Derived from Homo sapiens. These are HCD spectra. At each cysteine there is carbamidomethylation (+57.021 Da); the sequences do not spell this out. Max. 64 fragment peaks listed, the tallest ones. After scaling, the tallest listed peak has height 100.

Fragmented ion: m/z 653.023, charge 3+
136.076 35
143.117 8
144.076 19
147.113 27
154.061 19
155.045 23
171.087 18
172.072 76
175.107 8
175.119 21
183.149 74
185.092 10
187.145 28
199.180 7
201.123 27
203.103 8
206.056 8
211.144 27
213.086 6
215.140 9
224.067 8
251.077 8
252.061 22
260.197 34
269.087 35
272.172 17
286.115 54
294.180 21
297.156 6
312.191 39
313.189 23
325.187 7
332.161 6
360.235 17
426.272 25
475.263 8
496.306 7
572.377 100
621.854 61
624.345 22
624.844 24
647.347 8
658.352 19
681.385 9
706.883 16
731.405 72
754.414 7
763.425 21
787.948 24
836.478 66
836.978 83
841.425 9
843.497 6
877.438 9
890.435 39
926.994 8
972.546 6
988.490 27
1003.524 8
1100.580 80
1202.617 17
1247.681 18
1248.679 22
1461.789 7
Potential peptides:
1. NGNPITIFQERDPSKIK - almost certain
PTMs: none; Formula: C86H141N25O27; Theoretical neutral mass: 1956.0429 Da; Residues the ladder does not order: N1-G2, T6-I7, F8-Q9, R11-D12, P13-K15
Annotation: 572.377 is y5, 836.978 is y14++ 13C, 172.072 is b2, 731.405 is y12++, 836.478 is y14++, 286.115 is b3, 312.191 is internal PIT, 269.087 is b3-NH3, 260.197 is y2, 147.113 is y1, 426.272 is internal PSKI, 624.844 is y10++ 13C, 787.948 is y13++, 313.189 is internal PSK, 155.045 is b2-NH3, 624.345 is y10++, 1248.679 is y10 13C, 294.180 is internal PIT-H2O, 144.076 is a2, 154.061 is b2-H2O, 1247.681 is y10, 647.347 is parent-NH3+++, 1461.789 is y12, 325.187 is internal NPI, 843.497 is y7, 972.546 is y8